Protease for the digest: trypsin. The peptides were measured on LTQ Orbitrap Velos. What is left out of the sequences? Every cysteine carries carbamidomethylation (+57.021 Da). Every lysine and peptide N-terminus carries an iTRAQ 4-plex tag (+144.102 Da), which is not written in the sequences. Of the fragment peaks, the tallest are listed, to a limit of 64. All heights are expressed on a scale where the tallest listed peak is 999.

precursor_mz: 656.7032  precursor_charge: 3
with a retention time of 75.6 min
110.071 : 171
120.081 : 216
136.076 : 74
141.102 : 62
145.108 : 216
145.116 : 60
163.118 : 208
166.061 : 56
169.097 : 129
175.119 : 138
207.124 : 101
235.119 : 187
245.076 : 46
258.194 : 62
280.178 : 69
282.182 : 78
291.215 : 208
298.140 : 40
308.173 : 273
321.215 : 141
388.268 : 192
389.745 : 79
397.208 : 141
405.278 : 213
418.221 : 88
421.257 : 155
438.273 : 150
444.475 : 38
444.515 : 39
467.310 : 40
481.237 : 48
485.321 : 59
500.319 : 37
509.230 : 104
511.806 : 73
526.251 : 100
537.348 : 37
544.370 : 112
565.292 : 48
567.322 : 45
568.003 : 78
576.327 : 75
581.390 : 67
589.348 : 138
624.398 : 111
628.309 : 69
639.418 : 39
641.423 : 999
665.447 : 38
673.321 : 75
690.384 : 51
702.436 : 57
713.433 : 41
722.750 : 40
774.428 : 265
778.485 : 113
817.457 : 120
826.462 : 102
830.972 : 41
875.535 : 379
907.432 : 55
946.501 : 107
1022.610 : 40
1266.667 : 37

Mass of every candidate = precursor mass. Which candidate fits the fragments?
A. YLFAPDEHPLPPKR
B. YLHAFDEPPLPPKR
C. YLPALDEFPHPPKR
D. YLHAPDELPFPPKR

YLPALDEFPHPPKR, labeled C.

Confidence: confident, 99%
Peak assignments: 110.071: imm(H) | 120.081: imm(F) | 136.076: imm(Y) | 141.102: internal PA-CO | 169.097: internal PA | 175.119: y1 | 207.124: internal PH-CO | 235.119: internal PH | 245.076: internal DE | 280.178: a1 | 282.182: internal LPA | 308.173: b1 | 321.215: y4^2 | 389.745: y5^2 | 397.208: internal PALD | 421.257: b2 | 438.273: y6^2 | 467.310: internal PPK | 511.806: y7^2 | 526.251: internal PALDE | 544.370: y3 | 567.322: y8-H2O^2 | 576.327: y8^2 | 589.348: b4 | 624.398: y4-NH3 | 641.423: y4 | 673.321: internal PALDEF | 690.384: y10^2 | 702.436: b5 | 774.428: y12^2 | 778.485: y5 | 817.457: b6 | 830.972: y13^2 | 875.535: y6 | 946.501: b7 | 1022.610: y7 | 1266.667: y9